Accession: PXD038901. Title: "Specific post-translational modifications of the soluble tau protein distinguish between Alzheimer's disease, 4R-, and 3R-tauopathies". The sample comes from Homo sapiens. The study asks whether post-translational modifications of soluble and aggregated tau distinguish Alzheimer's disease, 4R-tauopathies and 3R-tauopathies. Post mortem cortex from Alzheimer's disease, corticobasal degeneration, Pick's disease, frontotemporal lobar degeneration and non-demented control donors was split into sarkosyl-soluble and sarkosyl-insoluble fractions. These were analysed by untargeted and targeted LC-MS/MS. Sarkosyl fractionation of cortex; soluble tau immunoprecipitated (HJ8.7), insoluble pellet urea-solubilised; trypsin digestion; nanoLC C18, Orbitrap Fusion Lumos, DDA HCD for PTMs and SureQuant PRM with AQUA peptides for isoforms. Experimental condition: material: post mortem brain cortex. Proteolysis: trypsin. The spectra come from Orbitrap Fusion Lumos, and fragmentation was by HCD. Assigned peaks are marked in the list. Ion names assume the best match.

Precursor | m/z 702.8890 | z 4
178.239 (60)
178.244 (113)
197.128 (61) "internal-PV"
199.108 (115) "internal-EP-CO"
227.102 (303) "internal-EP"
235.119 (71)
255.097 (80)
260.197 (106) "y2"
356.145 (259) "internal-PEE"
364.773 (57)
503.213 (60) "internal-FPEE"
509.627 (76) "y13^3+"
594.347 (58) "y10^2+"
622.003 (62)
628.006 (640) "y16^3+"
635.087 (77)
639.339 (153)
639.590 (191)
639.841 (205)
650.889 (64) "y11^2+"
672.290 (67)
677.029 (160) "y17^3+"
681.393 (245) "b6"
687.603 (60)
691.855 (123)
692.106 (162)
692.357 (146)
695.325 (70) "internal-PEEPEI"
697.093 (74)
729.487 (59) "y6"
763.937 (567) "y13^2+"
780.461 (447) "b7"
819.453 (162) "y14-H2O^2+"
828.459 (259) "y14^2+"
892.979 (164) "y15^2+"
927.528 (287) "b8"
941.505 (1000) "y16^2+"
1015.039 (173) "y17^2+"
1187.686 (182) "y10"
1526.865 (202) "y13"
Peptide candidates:
  IKNEPVVFPEEPEISEELKDLILK (probable)
Modifications: none | Chemical formula: C129H210N28O41 | Error: +2.2 ppm | Bond coverage: 10 of 23 | Protein match: Calcium/calmodulin-dependent protein kinase kinase 1 (CAMKK1, Q8N5S9) | Species: Homo sapiens | Measured neutral mass: 2807.527 Da | Order not shown by the fragments: I1-V6, P12-E13, S15-L18, K19-I22, L23-K24